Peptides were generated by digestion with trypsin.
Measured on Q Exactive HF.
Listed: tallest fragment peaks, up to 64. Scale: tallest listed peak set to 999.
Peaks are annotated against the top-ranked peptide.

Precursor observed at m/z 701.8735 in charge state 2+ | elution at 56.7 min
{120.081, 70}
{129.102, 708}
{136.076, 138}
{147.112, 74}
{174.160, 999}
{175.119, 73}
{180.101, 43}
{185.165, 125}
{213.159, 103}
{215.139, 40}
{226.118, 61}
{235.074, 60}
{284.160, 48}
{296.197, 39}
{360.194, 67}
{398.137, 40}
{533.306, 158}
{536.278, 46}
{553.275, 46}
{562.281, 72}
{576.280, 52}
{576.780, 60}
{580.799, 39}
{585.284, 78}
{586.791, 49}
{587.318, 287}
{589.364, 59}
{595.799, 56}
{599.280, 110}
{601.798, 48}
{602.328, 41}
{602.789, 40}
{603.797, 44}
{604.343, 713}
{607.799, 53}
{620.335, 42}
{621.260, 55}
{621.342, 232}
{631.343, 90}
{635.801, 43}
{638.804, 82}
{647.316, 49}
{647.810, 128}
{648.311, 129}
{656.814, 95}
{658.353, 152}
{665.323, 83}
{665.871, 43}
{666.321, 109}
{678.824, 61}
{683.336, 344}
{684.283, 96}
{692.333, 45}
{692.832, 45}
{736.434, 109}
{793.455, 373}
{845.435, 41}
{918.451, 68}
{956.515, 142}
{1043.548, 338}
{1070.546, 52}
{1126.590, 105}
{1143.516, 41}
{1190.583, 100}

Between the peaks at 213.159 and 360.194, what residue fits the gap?
The peaks are 147.035 apart, matching methionine (M) with oxidation with residue mass 147.035.

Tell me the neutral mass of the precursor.
The expression (m/z − 1.00728) × 2 evaluates to 1401.732 Da.

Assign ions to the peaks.
y7 (793.455), y9 (1043.548), y8 (956.515), imm. Y (136.076), a2 (185.165), y6 (736.434), y10-CH4SO (1126.590), b2 (213.159), y10 (1190.583), y1 (175.119), imm. F (120.081), b3 (360.194), y5 (589.364), y10 2+ (595.799), y10-H2O 2+ (586.791), int(M(ox)SY) (398.137), b3-CH4SO (296.197)

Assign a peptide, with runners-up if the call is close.
- VLM(ox)SYGFTTIVR	almost certain, 99%

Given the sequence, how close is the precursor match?
Theoretical m/z = 701.8736, thus error = -0.1 ppm.

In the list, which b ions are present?
b2 and b3.

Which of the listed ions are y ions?
y1, y5, y6, y7, y8, y9 and y10.

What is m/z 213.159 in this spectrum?
m/z 213.159 represents b2, namely the first 2 residues (VL), charge 1+.